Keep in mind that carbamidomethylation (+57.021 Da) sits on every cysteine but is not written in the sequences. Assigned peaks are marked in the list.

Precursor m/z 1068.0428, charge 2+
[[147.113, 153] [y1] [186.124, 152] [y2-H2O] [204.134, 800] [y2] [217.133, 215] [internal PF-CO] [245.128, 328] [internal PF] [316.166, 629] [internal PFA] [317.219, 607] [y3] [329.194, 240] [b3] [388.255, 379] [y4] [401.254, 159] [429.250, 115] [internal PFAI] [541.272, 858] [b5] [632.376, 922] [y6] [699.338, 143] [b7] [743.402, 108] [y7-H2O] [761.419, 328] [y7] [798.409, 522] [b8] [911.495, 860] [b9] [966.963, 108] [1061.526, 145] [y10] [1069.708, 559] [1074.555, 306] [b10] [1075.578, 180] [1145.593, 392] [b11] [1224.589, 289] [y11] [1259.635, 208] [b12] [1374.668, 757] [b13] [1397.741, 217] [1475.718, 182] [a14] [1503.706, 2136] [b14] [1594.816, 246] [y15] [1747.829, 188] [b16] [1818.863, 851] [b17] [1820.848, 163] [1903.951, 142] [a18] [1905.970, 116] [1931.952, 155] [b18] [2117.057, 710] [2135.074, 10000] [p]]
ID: ATRPDSAVIYANDEPFAIGK
Conf.: 0.99
Calculated mass: 2134.0695 Da
Mass error: +0.7 ppm
Share of listed intensity explained: 91%
Backbone bonds with an ion: 14 of 19
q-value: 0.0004
Measured neutral mass: 2134.071 Da

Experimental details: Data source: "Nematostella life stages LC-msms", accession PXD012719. In terms of species, the sample is from Nematostella vectensis. The digestion used trypsin. MS/MS acquired on Q Exactive. These are deconvoluted peaks, so an ion of higher charge, the precursor included, can appear at its 1+ m/z.